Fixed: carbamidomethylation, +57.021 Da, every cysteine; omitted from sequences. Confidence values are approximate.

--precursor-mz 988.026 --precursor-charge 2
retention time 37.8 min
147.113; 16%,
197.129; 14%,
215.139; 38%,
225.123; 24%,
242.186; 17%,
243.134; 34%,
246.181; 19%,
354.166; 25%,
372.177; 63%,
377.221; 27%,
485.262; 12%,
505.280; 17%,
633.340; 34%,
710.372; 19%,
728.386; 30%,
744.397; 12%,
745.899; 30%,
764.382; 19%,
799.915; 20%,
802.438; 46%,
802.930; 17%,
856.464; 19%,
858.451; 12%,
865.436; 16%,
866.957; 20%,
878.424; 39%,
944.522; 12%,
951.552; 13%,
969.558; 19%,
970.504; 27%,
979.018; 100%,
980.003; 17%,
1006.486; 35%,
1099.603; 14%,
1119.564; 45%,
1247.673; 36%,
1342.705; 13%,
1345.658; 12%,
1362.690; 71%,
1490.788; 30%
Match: EIELKDKLQNMGAQMVK (confidence 0.99)
Elemental formula: C84H147N23O27S2
Monoisotopic mass: 1974.0278 Da
Explained intensity: 88%
Cleavages seen: 14 of 16
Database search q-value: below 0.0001
Order not fixed by the main ion series: E1-I2, G12-A13
Identified fragments: 147.113 is y1 +K; 246.181 is y2 +V; 377.221 is y3 +M; 505.280 is y4 +Q; 633.340 is y6 +GA; 764.382 is y7 +M; 878.424 is y8 +N; 1006.486 is y9 +Q; 1119.564 is y10 +L; 1247.673 is y11 +K; 1362.690 is y12 +D; 1490.788 is y13 +K; 745.899 is y13++; 802.438 is y14++ +L; 866.957 is y15++ +E; 243.134 is b2 +EI; 372.177 is b3 +E; 485.262 is b4 +L; 728.386 is b6 +KD; 969.558 is b8 +KL; 1342.705 is b11 +QNM; 799.915 is b14++ +GAQ; 865.436 is b15++ +M; 1345.658 is y12-NH3; 858.451 is y15-NH3++; 225.123 is b2-H2O; 354.166 is b3-H2O; 710.372 is b6-H2O; 951.552 is b8-H2O; 215.139 is a2; 979.018 is parent-H2O++; 242.186 is int LK

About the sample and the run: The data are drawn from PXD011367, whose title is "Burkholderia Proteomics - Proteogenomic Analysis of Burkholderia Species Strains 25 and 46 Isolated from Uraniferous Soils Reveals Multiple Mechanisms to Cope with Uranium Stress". The sample originates from Burkholderia sp. H5.7(2011). Sample conditions: strain: SRS-46; genome: SAMN08567954; material: cells; treatment: untreated (no uranium); dose: 0 µM uranium; time: 1 day; medium: 4 M medium with 0.04% yeast extract. The digestion used trypsin. Data were collected on Q Exactive.